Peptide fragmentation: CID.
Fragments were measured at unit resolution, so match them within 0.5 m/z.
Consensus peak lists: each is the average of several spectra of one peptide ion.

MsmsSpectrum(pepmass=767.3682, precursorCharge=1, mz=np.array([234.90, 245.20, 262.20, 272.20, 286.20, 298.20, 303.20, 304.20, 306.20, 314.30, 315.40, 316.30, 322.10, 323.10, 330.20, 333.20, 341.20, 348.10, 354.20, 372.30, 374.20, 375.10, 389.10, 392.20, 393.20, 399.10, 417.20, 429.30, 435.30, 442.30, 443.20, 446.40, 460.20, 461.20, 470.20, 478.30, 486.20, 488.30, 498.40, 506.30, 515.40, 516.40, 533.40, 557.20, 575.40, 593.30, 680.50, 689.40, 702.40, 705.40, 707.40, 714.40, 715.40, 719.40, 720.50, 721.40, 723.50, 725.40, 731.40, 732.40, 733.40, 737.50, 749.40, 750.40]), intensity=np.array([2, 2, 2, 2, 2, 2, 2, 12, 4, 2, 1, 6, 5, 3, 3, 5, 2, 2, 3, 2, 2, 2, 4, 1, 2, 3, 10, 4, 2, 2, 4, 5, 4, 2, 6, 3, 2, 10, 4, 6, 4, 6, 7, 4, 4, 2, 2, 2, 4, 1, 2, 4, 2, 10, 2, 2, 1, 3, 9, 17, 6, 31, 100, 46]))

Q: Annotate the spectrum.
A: b(4)-H2O 417.20 | b(5)-H2O 488.30 | parent-H2O 749.40

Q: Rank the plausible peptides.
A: SFAEASR
Chance of being right: 0.99

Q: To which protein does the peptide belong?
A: Ovostatin (P20740), residues 1054 to 1060.

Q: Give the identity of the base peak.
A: The ion parent-H2O gives the peak at m/z 749.40; it corresponds to the whole peptide after loss of water.